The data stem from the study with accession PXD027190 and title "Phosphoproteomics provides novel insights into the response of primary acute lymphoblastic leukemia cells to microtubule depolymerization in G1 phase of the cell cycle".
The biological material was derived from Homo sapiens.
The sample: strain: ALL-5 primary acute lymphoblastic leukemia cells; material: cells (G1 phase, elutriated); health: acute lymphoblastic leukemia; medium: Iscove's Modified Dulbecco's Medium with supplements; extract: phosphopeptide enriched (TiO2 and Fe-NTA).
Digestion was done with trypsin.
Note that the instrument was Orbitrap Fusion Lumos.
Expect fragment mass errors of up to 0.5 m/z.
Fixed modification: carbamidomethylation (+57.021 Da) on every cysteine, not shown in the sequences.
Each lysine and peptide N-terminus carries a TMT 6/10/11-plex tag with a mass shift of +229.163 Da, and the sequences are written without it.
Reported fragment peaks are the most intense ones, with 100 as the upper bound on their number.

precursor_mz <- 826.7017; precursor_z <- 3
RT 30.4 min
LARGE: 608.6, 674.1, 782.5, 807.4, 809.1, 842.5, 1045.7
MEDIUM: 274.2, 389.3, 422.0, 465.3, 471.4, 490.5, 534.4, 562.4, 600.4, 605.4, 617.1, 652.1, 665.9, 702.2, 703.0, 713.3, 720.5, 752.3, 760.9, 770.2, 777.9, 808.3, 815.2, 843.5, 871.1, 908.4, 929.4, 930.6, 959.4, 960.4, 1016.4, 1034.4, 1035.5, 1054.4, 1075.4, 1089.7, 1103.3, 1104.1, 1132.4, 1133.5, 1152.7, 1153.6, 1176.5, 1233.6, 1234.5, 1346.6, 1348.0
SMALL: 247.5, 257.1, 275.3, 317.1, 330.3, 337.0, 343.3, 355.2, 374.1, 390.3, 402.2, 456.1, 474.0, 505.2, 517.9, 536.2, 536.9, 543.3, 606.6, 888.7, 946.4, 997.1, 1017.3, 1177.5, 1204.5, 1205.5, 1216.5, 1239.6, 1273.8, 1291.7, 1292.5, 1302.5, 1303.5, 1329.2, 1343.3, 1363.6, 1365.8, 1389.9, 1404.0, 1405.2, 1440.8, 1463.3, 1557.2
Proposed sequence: LQELESCSGLGS[Phospho]TSDDTDVR (0.95)
Mods: phosphorylation on S12 | Theoretical neutral mass: 2477.0832 Da | Error: +0.0 ppm | Explained intensity: 53% | Cleavages seen: 17 of 19 | Taxon: Homo sapiens | Observed mass: 2477.083 Da
Peak assignments:
ion	m/z
y2	274.2
y3	389.3
y5	605.4
y6	720.5
y7	807.4
y8	908.4
y9	1075.4
y10	1132.4
y12	1302.5
y12++	652.1
b1	343.3
b2	471.4
b3	600.4
b5	842.5
b6++	465.3
b7	1089.7
b8	1176.5
b9	1233.6
b10	1346.6
b10++	674.1
b17++	1045.7
b19++	1152.7
y10-H3PO4	1034.4
y10-H3PO4++	517.9
y12-H3PO4	1204.5
y13-H3PO4	1291.7
b14-H2O++	871.1
b15-H3PO4++	888.7
b16-H3PO4++	946.4
b18-H3PO4++	1054.4
b11++ or y6-H2O	702.2
b18++ or b19-H3PO4++	1103.3
y3 isotope	390.3
y7 isotope	808.3
b5 isotope	843.5
y10-H3PO4 isotope	1035.5
y10 isotope	1133.5
b8 isotope	1177.5
y12-H3PO4 isotope	1205.5
b9 isotope	1234.5
y12 isotope	1303.5